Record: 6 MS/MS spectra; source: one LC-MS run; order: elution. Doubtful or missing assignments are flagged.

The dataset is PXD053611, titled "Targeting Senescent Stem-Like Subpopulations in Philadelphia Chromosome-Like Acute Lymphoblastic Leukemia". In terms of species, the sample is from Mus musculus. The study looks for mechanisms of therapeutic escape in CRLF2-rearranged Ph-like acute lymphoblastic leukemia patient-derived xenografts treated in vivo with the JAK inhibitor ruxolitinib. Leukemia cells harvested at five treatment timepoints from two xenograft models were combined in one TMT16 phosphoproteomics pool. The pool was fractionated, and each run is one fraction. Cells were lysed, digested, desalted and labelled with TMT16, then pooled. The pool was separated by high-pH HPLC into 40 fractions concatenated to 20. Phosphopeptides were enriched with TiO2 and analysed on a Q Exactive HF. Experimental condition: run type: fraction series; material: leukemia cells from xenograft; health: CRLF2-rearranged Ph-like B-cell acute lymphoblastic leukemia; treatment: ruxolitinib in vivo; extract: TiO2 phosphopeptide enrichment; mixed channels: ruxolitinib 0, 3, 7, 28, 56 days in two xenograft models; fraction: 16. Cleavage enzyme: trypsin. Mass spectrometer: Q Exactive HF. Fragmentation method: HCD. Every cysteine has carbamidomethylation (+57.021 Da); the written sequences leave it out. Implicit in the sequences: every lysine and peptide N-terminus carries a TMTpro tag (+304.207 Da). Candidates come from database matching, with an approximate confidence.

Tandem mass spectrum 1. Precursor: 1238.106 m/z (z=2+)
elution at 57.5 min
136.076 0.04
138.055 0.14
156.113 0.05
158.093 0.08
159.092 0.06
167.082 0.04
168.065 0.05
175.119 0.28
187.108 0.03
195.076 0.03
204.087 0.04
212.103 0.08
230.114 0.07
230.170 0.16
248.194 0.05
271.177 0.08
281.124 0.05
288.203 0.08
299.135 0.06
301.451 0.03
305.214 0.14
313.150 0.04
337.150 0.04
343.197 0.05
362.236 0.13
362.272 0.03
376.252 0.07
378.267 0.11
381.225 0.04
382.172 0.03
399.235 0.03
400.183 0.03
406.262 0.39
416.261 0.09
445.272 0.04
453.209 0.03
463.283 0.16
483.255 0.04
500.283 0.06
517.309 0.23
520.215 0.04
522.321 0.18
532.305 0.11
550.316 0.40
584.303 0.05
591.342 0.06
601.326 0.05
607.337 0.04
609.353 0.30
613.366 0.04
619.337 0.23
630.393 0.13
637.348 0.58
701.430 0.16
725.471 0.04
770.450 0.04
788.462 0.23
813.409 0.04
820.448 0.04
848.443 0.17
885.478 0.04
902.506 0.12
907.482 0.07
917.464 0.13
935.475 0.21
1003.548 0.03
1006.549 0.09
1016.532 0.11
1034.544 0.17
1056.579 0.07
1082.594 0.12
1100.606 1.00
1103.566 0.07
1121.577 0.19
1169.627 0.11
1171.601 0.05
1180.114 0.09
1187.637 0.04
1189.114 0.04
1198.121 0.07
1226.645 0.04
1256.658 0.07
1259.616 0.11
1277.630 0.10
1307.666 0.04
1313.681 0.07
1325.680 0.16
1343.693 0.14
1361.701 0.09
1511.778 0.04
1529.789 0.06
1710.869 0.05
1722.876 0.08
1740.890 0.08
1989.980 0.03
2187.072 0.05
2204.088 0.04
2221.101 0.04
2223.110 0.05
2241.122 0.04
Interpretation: TGSSPNSVSSS[+79.9663]PTNSAITQLR [probable, 90%] or TGSSPNSVSS[+79.9663]SPTNSAITQLR [unlikely, 5%]
These differ only in where the modification sits.
Calculated monoisotopic mass: 2474.1975 Da | Cleavages seen: 18 of 20 | Taxon: Mus musculus
Matched peaks (best match):
| m/z | ion |
|---|---|
| 1100.606 | y10+ |
| 637.348 | b4+ |
| 550.316 | b3+ |
| 406.262 | b1+ |
| 609.353 | a4+ |
| 175.119 | y1+ |
| 517.309 | y4+ |
| 619.337 | b4-H2O+ |
| 788.462 | y7+ |
| 935.475 | b7+ |
| 1121.577 | b9+ |
| 522.321 | a3+ |
| 848.443 | b6+ |
| 1034.544 | b8+ |
| 701.430 | y6+ |
| 463.283 | b2+ |
| 305.214 | whole tag |
| 1343.693 | y13-H3PO4+ |
| 630.393 | y5+ |
| 917.464 | b7-H2O+ |
| 902.506 | y8+ |
| 1082.594 | y10-H2O+ |
| 378.267 | a1+ |
| 1169.627 | y11-H3PO4+ |
| 532.305 | b3-H2O+ |
| 1016.532 | b8-H2O+ |
| 1277.630 | b11-H3PO4+ |
| 1006.549 | a8+ |
| 416.261 | y3+ |
| 1740.890 | y17-H3PO4+ |
| 288.203 | y2+ |
| 212.103 | int. PN |
| 158.093 | y1-NH3+ |
| 271.177 | y2-NH3+ |
| 907.482 | a7+ |
| 1103.566 | b9-H2O+ |
| 1256.658 | y12-H3PO4+ |
| 230.114 | int. TQ |
| 1529.789 | y15-H3PO4+ |
| 299.135 | int. SPN |
| 500.283 | y4-NH3+ |
| 584.303 | int. PTNSAI |
| 343.197 | int. ITQ |
| 281.124 | int. SPN-H2O |
| 1189.114 | p-H3PO4++ |
| 313.150 | int. PTN |
| 820.448 | a6+ |
| 445.272 | b2-H2O+ |
| 885.478 | y8-NH3+ |
| 770.450 | y7-H2O+ |
| 613.366 | y5-NH3+ |
| 400.183 | int. PTNS |
| 187.108 | int. SV |
| 1003.548 | y9+ |
| 399.235 | y3-NH3+ |

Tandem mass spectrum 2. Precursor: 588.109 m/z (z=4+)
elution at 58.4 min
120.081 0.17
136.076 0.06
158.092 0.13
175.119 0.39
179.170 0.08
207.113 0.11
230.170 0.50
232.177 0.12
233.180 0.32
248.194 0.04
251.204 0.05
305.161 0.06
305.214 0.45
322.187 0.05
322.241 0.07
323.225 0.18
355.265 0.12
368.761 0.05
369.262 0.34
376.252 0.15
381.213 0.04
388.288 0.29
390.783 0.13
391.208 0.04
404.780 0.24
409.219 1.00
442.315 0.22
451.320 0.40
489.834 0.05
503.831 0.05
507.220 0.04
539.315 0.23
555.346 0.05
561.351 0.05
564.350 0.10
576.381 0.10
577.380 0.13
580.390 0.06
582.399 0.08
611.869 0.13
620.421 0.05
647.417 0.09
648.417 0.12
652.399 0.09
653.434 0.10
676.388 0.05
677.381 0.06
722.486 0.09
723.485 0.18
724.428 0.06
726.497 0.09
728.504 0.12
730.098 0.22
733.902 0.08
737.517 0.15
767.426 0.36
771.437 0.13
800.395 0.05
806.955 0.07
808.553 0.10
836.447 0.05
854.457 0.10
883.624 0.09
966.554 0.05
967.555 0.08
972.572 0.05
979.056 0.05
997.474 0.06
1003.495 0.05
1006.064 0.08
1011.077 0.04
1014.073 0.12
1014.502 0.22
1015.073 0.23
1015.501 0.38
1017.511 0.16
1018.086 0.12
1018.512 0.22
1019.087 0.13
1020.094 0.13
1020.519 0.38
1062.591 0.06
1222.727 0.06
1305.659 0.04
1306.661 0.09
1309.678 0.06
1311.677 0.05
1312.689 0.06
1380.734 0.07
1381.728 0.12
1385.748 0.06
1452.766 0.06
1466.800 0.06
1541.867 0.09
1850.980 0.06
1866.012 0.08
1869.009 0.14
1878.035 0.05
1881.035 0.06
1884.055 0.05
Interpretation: no reliable match

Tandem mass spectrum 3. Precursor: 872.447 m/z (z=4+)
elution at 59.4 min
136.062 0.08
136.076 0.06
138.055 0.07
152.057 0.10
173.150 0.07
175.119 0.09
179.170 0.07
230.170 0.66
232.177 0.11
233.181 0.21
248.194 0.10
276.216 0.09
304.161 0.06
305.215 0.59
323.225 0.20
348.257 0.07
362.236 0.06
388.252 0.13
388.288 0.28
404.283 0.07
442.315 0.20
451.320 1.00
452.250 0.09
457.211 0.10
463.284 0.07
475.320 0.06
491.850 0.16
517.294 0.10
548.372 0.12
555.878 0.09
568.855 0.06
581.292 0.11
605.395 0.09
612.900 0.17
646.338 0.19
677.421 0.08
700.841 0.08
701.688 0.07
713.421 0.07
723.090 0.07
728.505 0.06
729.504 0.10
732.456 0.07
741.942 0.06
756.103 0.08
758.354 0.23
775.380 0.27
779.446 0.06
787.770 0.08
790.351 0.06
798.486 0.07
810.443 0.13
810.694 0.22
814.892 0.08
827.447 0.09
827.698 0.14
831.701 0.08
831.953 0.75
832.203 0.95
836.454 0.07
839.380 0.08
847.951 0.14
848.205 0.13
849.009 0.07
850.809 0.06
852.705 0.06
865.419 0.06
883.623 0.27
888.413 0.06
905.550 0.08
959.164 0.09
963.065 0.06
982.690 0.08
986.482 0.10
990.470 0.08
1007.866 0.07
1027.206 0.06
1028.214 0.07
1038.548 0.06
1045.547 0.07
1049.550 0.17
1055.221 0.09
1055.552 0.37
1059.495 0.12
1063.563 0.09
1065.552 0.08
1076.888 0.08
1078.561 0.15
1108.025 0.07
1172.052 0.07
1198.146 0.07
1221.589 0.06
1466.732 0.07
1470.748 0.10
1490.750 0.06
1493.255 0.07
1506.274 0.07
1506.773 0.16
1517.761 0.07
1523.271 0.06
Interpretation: M[+15.9949]EEES[+79.9663]QSQGRDLTLEENQVKK [likely, 65%] or M[+15.9949]EEESQS[+79.9663]QGRDLTLEENQVKK [unlikely, 30%]
These differ only in where the modification sits.
Taxon: Mus musculus
Matched peaks (best match):
| m/z | ion |
|---|---|
| 451.320 | y1+ |
| 305.215 | whole tag |
| 883.623 | y2+ |
| 775.380 | b4-CH4SO+ |
| 442.315 | y2++ |
| 646.338 | b3-CH4SO+ |
| 612.900 | y5++ |
| 491.850 | y3++ |
| 847.951 | p-H3PO4++++ |
| 848.205 | p-H3PO4++++ isotope |
| 581.292 | b2+ |
| 517.294 | b2-CH4SO+ |
| 452.250 | b1+ |
| 555.878 | y4++ |
| 982.690 | y3+ |
| 677.421 | y6++ |
| 756.103 | y14+++ |
| 905.550 | y10++ |
| 839.380 | b4+ |
| 798.486 | y8++ |
| 713.421 | y13+++ |
| 849.009 | y9++ |
| 790.351 | b11-H3PO4++ |
| 963.065 | y11++ |
| 741.942 | y7++ |

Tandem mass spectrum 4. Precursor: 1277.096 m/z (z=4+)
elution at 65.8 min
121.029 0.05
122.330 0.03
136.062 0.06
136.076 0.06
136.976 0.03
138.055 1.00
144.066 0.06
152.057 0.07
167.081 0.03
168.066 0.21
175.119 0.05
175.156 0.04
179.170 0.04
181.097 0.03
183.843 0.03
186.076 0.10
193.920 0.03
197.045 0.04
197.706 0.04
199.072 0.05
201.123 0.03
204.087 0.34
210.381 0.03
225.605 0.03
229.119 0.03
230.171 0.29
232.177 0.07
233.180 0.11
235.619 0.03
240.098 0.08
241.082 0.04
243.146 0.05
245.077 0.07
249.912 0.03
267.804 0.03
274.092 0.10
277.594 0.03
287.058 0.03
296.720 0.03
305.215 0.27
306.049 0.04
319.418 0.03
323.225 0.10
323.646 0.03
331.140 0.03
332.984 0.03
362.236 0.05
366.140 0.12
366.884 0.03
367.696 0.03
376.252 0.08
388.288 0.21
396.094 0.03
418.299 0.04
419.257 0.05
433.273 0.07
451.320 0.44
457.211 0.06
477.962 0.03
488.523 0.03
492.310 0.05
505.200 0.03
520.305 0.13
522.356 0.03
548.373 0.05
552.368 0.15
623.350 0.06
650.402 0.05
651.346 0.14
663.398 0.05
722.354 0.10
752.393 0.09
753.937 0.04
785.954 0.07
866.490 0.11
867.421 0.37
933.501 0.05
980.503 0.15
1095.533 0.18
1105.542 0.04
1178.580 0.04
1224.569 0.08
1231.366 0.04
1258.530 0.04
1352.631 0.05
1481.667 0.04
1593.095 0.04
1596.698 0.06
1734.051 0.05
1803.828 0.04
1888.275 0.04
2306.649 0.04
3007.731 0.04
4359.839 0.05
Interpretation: GGTMTDLDEQDDES[+79.9663]M[+15.9949]ETTGKDEDENSTGNKGEQTK [unlikely, 30%] or GGTMTDLDEQDDESM[+15.9949]ETTGKDEDENS[+79.9663]TGNKGEQTK [unlikely, 25%] or GGTMTDLDEQDDESM[+15.9949]ET[+79.9663]TGKDEDENSTGNKGEQTK [unlikely, 15%] or GGTMTDLDEQDDESM[+15.9949]ETT[+79.9663]GKDEDENSTGNKGEQTK [unlikely, 15%]
These differ only in where the modification sits.
Taxon: Mus musculus
Matched peaks (best match):
| m/z | ion |
|---|---|
| 451.320 | y1+ |
| 867.421 | b6+ |
| 305.215 | whole tag |
| 1095.533 | b8+ |
| 980.503 | b7+ |
| 552.368 | y2+ |
| 651.346 | b4+ |
| 520.305 | b3+ |
| 866.490 | y5+ |
| 752.393 | b5+ |
| 1224.569 | b9+ |
| 785.954 | y9++ |
| 623.350 | a4+ |
| 492.310 | a3+ |
| 362.236 | b1+ |
| 663.398 | y3-NH3+ |
| 1352.631 | b10+ |
| 419.257 | b2+ |

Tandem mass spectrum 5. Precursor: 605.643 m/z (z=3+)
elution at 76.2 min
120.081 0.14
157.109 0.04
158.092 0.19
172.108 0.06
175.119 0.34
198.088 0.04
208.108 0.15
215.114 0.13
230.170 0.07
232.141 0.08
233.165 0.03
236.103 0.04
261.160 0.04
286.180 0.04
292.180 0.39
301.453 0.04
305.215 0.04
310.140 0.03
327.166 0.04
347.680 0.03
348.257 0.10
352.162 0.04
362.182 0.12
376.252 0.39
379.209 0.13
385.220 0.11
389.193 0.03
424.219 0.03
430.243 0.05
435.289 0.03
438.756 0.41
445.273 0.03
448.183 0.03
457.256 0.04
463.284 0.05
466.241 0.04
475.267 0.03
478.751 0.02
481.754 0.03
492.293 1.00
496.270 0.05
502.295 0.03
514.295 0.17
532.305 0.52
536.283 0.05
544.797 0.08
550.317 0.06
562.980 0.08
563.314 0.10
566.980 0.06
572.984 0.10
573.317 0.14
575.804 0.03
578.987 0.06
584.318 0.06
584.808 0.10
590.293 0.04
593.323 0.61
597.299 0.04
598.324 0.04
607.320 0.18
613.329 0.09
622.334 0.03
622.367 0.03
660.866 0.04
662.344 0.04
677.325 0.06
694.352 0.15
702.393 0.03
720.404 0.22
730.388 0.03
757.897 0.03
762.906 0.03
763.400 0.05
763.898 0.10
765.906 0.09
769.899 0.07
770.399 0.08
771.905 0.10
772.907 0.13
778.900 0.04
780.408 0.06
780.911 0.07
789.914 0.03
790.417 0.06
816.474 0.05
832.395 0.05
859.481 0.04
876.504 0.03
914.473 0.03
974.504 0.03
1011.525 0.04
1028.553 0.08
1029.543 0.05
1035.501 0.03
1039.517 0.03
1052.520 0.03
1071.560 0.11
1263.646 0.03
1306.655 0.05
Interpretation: ASS[+79.9663]PPDRIDIFGR [confident, 99%]
Calculated monoisotopic mass: 1813.9049 Da | Cleavages seen: 12 of 12 | Taxon: Mus musculus
Matched peaks:
| m/z | ion |
|---|---|
| 492.293 | y4+ |
| 593.323 | y10++ |
| 532.305 | b3-H3PO4+ |
| 438.756 | y7++ |
| 376.252 | b1+ |
| 175.119 | y1+ |
| 720.404 | y6+ |
| 158.092 | y1-NH3+ |
| 607.320 | y5+ |
| 694.352 | int. PPDRID |
| 120.081 | immonium F |
| 573.317 | p-H3PO4+++ isotope |
| 215.114 | y2-NH3+ |
| 379.209 | y3+ |
| 362.182 | y3-NH3+ |
| 1071.560 | y9-NH3+ |
| 385.220 | int. DRI |
| 584.808 | y10-NH3++ |
| 348.257 | a1+ |
| 572.984 | p-H3PO4+++ |
| 613.329 | b9-H3PO4++ |
| 232.141 | y2+ |
| 544.797 | y9++ |
| 584.318 | y10-H2O++ |
| 430.243 | y7-NH3++ |
| 536.283 | y9-NH3++ |
| 463.284 | b2+ |
| 496.270 | y8++ |
| 305.215 | whole tag |
| 859.481 | y7-NH3+ |
| 466.241 | int. PPDR |
| 590.293 | y5-NH3+ |
| 597.299 | int. PDRID |
| 261.160 | int. IF |
| 157.109 | y1-H2O+ |
| 445.273 | b2-H2O+ |
| 876.504 | y7+ |
| 974.504 | y8-NH3+ |
| 310.140 | int. PPD |
| 475.267 | y4-NH3+ |
| 233.165 | int. IF-CO |
| 435.289 | a2+ |
| 702.393 | y6-H2O+ |

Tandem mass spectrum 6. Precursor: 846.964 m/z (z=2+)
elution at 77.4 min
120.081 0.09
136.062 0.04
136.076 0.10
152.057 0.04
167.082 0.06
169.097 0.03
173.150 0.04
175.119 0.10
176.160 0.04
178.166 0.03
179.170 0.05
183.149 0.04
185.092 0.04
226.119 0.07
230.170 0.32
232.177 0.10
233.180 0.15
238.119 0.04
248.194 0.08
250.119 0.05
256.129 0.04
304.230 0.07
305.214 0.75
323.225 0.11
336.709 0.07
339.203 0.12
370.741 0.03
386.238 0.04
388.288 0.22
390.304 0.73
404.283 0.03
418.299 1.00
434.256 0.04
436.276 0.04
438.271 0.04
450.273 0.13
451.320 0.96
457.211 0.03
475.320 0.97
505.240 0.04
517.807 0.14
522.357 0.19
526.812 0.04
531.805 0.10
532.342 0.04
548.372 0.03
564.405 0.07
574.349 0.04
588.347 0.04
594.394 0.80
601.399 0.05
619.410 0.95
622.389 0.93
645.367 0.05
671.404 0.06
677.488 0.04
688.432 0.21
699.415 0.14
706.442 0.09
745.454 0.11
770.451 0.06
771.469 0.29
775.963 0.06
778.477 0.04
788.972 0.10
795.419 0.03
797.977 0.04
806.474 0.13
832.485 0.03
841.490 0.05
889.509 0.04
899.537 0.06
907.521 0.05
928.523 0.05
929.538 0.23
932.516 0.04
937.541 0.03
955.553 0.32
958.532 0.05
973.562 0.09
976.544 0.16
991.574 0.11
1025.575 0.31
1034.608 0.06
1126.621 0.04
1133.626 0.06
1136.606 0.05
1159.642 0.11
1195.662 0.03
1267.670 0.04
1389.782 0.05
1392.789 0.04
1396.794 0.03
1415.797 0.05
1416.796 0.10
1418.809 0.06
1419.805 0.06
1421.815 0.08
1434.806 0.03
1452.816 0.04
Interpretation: IGFPSTS[+79.9663]PAK [probable, 90%]
Calculated monoisotopic mass: 1691.9145 Da | Cleavages seen: 8 of 9 | Taxon: Mus musculus
Matched peaks:
| m/z | ion |
|---|---|
| 418.299 | b1+ |
| 475.320 | b2+ |
| 451.320 | y1+ |
| 619.410 | y3+ |
| 622.389 | b3+ |
| 594.394 | a3+ |
| 305.214 | whole tag |
| 390.304 | a1+ |
| 688.432 | y4-H3PO4+ |
| 522.357 | y2+ |
| 976.544 | b7-H3PO4+ |
| 806.474 | b5+ |
| 973.562 | y7-H3PO4+ |
| 120.081 | immonium F |
| 167.082 | int. PS-H2O |
| 601.399 | y3-H2O+ |
| 907.521 | b6+ |
| 185.092 | int. PS |
| 889.509 | b6-H2O+ |
| 797.977 | p-H3PO4++ |
| 778.477 | a5+ |
| 169.097 | int. PA |